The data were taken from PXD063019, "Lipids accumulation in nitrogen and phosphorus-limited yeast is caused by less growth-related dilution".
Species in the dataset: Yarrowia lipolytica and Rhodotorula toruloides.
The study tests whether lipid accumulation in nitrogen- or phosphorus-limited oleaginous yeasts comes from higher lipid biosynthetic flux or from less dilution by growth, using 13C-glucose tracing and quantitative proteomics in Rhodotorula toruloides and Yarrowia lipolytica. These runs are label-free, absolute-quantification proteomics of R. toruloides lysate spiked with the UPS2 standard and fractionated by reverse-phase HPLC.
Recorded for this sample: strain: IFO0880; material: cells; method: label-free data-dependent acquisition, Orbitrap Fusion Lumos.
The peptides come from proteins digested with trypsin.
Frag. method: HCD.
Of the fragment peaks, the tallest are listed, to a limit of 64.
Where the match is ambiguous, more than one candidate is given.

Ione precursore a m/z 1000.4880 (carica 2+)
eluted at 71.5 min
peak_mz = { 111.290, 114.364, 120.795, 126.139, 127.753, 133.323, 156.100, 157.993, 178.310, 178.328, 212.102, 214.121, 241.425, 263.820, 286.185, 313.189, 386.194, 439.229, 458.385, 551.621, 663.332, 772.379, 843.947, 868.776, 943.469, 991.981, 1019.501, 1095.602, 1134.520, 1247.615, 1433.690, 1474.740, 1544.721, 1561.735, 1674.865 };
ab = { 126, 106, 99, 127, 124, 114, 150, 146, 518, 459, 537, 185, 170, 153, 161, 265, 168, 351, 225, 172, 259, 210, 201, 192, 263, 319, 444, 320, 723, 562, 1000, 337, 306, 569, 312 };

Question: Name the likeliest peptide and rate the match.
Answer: NPNLQWLDLQDNTATEK [confident]

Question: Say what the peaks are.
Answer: b2 = 212.102; b4 = 439.229; y6 = 663.332; y13-18^2+ = 772.379; y16^2+ = 943.469; precursor-17^2+ = 991.981; y9 = 1019.501; y10 = 1134.520; y11 = 1247.615; y12 = 1433.690; y13-17 = 1544.721; y13 = 1561.735

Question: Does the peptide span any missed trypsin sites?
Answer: No missed cleavages.